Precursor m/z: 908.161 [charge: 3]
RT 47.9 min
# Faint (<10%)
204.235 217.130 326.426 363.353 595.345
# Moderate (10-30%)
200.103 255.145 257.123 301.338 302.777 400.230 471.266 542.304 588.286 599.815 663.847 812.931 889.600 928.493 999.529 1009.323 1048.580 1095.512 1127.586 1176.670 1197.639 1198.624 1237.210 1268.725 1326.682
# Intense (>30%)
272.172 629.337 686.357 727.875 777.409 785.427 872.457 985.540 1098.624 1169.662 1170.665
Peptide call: N[+0.9840]YPRPSVIAQAQQVALLSVGSAAQPR (moderate, 75%)
Observed mass: 2721.461 Da
Matched peaks:
y2: 272.172
y3: 400.230
y4: 471.266
y5: 542.304
y6: 629.337
y7: 686.357
y8: 785.427
y9: 872.457
y10: 985.540
y11: 1098.624
y12: 1169.662
y13: 1268.725
b8: 928.493
b9: 999.529
b10: 1127.586
b11: 1198.624
b11^2: 599.815
b12: 1326.682
b12^2: 663.847
b13^2: 727.875
b14^2: 777.409
b15^2: 812.931
y2-17: 255.145
int(AQ): 200.103
int(QQ): 257.123
y12 iso1: 1170.665

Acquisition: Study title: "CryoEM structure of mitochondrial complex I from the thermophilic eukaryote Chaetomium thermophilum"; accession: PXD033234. This one is from Thermochaetoides thermophila. Digestion protease: trypsin. Instrument = Orbitrap Fusion Lumos; fragmentation = HCD.